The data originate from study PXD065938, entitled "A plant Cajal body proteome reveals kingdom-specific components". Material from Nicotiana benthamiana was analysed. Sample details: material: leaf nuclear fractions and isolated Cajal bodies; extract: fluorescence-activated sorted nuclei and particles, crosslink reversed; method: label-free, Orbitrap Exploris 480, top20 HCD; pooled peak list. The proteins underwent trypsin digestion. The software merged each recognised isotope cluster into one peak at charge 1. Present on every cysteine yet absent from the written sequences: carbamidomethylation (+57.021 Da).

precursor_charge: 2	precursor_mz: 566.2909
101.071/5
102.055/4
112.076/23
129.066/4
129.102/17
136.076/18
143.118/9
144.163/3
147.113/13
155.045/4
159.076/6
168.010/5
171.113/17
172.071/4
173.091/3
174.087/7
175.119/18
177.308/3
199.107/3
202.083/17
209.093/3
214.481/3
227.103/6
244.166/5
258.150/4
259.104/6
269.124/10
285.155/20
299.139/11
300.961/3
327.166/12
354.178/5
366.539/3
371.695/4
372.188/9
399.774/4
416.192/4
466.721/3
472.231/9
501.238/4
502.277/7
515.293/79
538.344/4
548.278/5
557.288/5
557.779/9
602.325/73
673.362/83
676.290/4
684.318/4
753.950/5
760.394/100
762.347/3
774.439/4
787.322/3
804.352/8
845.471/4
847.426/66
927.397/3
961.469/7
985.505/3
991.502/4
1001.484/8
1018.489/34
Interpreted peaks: y1 at 175.119, y5 at 515.293, y6 at 602.325, y7 at 673.362, y8 at 760.394, y9 at 847.426, y10 at 961.469, y11 at 1018.489, b2 at 171.113, b3 at 285.155, b4 at 372.188, y8-H2O++ at 371.695, y10-H2O++ at 472.231, y11-NH3++ at 501.238, b4-H2O at 354.178, a2 at 143.118, prec-H2O++ at 557.288, prec-NH3++ at 557.779, SA internal at 159.076, GN internal at 172.071, AT internal at 173.091, NS-CO internal at 174.087, NS internal at 202.083, GNS internal at 259.104, ASPA internal at 327.166
Suggested sequence: LGNSSASPAATR (confidence 0.99)
Modified residues: none; Formula: C45H78N16O18; Monoisotopic mass: 1130.5680 Da; Bond coverage: 8 of 11; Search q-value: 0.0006; Observed mass: 1130.567 Da; Residues whose order the peaks leave open: P8-T11